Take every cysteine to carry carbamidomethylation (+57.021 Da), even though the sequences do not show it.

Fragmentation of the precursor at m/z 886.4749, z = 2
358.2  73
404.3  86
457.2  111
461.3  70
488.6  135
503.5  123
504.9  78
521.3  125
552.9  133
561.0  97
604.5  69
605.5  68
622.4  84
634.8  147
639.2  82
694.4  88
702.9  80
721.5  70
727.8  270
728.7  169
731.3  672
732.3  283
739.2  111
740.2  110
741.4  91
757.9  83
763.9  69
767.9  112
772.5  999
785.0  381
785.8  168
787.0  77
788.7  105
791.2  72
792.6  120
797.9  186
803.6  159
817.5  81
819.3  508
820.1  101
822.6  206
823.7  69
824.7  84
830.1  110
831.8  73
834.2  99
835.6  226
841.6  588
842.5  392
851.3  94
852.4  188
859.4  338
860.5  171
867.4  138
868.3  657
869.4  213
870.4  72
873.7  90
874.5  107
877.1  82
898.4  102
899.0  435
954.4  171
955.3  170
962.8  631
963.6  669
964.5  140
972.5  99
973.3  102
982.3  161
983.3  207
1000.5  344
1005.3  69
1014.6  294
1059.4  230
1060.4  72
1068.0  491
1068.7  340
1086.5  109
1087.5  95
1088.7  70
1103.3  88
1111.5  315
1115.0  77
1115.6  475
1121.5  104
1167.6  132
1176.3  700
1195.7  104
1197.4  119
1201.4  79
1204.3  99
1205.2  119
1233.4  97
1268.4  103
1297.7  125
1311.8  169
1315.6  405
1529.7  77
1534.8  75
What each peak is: 772.5 [y8+]; 1115.6 [y11+]; 1315.6 [y13+]; 1000.5 [b9+]; 1014.6 [y10+]; 1297.7 [y13-H2O+]; 457.2 [b4+]; 972.5 [a9+]; 741.4 [b7-NH3+]; 404.3 [y4+]; 358.2 [b3+]; 604.5 [y6+]
First choice: NQDVSLTELPATVSAVK 99%
Calculated mass: 1770.9363 Da; Error: -0.6 ppm; Share of listed intensity explained: 17%; Backbone bonds with an ion: 7 of 16; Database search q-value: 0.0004; Measured neutral mass: 1770.935 Da; Residues whose order the peaks leave open: N1-D3, S5-L6, E8-L9, P10-A11, T12-V13, S14-K17

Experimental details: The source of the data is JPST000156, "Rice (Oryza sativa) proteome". The analysed material came from Oryza sativa. Sample details: material: undifferentiated cultured cells; extract: tryptic digest. The proteins underwent trypsin digestion. Acquisition instrument: LTQ Orbitrap. Fragment masses are of low resolution, good to about 0.5 m/z.